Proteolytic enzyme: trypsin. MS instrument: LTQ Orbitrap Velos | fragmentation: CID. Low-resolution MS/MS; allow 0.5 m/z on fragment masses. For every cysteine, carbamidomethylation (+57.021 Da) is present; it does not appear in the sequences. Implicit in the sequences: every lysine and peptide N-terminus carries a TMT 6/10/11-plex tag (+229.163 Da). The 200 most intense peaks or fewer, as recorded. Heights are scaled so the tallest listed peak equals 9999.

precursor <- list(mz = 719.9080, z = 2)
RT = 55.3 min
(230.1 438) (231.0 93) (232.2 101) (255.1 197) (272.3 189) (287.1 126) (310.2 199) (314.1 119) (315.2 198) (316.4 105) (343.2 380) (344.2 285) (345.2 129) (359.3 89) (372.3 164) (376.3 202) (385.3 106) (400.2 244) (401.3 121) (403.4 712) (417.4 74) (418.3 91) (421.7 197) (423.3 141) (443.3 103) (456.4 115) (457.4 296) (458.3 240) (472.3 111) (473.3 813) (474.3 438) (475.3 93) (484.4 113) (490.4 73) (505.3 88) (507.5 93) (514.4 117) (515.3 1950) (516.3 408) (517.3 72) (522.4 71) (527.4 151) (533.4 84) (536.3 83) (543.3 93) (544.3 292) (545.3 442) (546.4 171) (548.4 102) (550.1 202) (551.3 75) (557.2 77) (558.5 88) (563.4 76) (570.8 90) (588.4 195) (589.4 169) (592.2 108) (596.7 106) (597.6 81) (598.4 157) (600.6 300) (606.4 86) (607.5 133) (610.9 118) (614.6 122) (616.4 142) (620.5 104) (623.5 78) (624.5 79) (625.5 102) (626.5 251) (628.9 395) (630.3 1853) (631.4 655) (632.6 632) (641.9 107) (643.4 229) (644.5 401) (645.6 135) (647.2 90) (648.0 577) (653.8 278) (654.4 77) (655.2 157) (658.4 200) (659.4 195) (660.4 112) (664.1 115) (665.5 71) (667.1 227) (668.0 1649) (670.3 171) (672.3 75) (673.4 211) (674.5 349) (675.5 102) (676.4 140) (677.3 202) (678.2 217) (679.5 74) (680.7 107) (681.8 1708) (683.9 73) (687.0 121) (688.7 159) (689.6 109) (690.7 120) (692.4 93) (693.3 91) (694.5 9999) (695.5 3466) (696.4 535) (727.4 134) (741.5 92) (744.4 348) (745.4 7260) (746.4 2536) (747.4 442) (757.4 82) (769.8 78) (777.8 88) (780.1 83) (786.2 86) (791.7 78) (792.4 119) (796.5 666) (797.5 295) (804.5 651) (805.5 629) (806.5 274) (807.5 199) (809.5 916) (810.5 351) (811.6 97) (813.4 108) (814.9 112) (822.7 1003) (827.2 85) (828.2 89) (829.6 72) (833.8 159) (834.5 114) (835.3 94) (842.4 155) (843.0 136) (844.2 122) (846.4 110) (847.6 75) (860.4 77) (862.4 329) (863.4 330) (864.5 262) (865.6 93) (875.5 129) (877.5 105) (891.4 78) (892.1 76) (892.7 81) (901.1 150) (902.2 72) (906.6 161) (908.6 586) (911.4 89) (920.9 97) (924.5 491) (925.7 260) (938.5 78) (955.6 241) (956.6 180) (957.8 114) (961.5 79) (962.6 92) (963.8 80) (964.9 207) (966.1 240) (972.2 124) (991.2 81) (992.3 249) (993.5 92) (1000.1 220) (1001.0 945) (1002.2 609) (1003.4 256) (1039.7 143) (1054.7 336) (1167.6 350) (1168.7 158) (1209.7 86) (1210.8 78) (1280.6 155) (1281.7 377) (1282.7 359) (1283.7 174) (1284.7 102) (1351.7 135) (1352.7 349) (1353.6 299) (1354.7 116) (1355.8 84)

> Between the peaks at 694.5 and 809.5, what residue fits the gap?
The gap is 115.0, which matches aspartate (D), residue mass 115.0.

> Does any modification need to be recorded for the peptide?
No, there is none to report.

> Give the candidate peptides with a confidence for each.
GLDDDPIVIPR
Confidence: 99%

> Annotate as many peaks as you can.
694.5 = y6, 809.5 = y7, 924.5 = y8, 400.2 = b2, 515.3 = b3, 630.3 = b4, 745.4 = b5, 955.6 = b7, 1054.7 = b8, 1167.6 = b9, 516.3 = b3 isotope, 631.4 = b4 isotope, 695.5 = y6 isotope, 746.4 = b5 isotope, 810.5 = y7 isotope, 925.7 = y8 isotope, 956.6 = b7 isotope, 1168.7 = b9 isotope

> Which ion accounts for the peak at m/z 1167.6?
What appears at m/z 1167.6 is b9, namely the first 9 residues (GLDDDPIVI), charge 1+.

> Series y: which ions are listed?
y6, y7 and y8.

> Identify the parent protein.
Glutamine--fructose-6-phosphate aminotransferase [isomerizing] (PCAL00307_LOCUS11120, A0A7S3ZVU9), residues 589 to 599; number of other genes with the same peptide: 1.

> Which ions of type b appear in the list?
b2, b3, b4, b5, b7, b8 and b9.